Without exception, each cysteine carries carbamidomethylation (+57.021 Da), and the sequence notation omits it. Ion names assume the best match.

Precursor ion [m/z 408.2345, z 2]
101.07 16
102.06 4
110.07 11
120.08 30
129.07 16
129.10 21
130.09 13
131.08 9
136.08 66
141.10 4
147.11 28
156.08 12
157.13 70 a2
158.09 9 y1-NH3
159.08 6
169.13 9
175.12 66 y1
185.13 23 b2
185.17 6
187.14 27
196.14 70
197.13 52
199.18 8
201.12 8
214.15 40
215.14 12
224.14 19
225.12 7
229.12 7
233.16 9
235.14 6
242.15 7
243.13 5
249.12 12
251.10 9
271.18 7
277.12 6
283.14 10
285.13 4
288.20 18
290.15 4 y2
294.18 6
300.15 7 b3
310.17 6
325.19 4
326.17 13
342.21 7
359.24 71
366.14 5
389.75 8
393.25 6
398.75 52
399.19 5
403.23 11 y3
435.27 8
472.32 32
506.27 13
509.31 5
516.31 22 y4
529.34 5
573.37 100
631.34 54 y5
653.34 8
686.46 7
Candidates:
- ALDLLDR	high, 95%
Calculated mass: 814.4549 Da
Mass error: -0.5 ppm
Order taken from the database: A1-L2

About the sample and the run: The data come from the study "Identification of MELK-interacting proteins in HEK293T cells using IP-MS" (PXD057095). The sample was taken from Homo sapiens. The protease here was trypsin. Fragment spectra were generated by HCD and measured on Q Exactive HF.